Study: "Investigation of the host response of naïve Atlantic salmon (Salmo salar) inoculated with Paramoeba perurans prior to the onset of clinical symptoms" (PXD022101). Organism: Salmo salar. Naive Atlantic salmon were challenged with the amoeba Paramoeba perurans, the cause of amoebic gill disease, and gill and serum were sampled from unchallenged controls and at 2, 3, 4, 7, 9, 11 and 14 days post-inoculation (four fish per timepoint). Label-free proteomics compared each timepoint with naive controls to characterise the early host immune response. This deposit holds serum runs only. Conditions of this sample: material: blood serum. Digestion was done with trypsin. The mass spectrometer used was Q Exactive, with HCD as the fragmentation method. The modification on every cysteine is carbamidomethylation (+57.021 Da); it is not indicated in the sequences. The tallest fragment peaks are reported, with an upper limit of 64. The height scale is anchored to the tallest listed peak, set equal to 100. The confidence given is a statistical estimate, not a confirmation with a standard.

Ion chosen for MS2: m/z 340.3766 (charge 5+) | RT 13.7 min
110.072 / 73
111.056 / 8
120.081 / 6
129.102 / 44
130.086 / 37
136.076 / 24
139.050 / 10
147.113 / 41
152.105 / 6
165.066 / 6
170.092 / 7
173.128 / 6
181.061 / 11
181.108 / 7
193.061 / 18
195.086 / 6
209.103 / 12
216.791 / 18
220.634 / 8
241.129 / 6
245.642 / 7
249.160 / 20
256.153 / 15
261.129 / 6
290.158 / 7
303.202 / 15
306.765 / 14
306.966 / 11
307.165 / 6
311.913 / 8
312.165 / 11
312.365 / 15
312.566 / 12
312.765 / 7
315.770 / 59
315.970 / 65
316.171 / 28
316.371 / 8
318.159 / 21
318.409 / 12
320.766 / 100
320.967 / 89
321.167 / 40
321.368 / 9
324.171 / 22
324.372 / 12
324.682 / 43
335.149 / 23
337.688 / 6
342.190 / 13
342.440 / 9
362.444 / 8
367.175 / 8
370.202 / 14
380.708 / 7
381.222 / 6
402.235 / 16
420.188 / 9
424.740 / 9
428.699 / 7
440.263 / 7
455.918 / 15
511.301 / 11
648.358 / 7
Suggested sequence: NM(+15.99)ATRPYSIHAHGVK
Chance of being right: 99%
Modified residues: oxidation on M2
Mass error: -0.1 ppm
Matched intensity: 35%
Bonds covered: 9 of 14
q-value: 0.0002
From protein: ferroxidase (cp, A0A1S3KL83)
Location: 880-894
Neutral mass: 1696.847 Da
Residues whose order the peaks leave open: N1-A3, T4-R5, P6-Y7, G13-V14
Explained peaks: 110.07 [Imm-H]; 129.10 [y1-H2O+]; 130.09 [y1-NH3+]; 136.08 [Imm-Y]; 147.11 [y1+]; 152.11 [y3++]; 216.79 [y6+++]; 220.63 [y4++]; 256.15 [y5++]; 303.20 [y3+]; 316.17 [y6-NH3++]; 324.68 [y6++]; 370.20 [y10+++]; 381.22 [y7++]; 424.74 [y8++]; 440.26 [y4+]; 455.92 [y12+++]; 511.30 [y5+]; 648.36 [y6+]